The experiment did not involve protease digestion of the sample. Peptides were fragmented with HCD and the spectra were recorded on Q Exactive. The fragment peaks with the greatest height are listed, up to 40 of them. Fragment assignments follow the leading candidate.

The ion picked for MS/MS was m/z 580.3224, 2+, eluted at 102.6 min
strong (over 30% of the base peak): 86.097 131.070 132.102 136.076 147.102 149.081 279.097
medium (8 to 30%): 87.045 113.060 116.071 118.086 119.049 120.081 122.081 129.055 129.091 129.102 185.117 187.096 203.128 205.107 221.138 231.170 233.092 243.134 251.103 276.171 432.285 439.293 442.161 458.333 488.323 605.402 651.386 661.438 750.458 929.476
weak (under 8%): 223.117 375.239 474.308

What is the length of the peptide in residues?
The peptide has 9 residues.

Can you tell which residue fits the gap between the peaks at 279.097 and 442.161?
The residue matching the gap of 163.064 is tyrosine (Y), residue mass 163.063.

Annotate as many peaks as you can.
132.102: y1
231.170: y2
458.333: y4
605.402: y5
279.097: b2
442.161: b3
929.476: b7
251.103: a2
276.171: FK internal
375.239: FKV internal
474.308: FKVV internal
488.323: LFKV internal
86.097: L/I immonium
120.081: F immonium
136.076: Y immonium

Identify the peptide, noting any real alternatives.
YDYLFKVVL
Chance of being right: 99%
Other possibilities: none found

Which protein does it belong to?
Ras-related protein Rab-11B (RAB11B, Q15907), residues 8 to 16 (other genes whose proteins hold it: 1).

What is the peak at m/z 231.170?
Peak m/z 231.170 -> y2: the last 2 residues (VL), charge 1+.

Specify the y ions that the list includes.
y1, y2, y4 and y5.